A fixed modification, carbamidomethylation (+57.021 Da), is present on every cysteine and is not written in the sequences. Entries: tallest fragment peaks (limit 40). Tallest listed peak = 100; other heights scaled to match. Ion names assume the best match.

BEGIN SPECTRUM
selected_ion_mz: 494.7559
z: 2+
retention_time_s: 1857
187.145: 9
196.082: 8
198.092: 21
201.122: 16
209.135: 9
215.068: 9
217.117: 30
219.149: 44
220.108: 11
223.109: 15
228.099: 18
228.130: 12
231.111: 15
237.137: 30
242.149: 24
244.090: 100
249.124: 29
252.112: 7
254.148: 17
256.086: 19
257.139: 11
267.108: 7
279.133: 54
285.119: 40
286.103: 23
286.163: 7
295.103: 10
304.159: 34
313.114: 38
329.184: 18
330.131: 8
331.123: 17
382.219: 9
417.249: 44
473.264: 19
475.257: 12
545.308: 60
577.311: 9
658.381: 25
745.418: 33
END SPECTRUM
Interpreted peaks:
| m/z | ion |
|---|---|
| 244.090 | b3 |
| 304.159 | y2 |
| 313.114 | b4-H2O |
| 331.123 | b4 |
| 417.249 | y3 |
| 545.308 | y4 |
| 658.381 | y5 |
| 745.418 | y6 |
Match: GDASLQLER (99%)
Molecular formula: C40H69N13O16; Theoretical neutral mass: 987.4985 Da; Precursor mass error: -1.3 ppm; Cleavages seen: 5 of 8; Species: Anser cygnoides; Precursor neutral mass: 987.497 Da; Order not shown by the fragments: G1-A3, E8-R9

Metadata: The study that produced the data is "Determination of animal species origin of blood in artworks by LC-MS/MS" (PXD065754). Conditions of this sample: extract: tryptic peptide digest. The digesting enzyme was trypsin. The data come from timsTOF HT.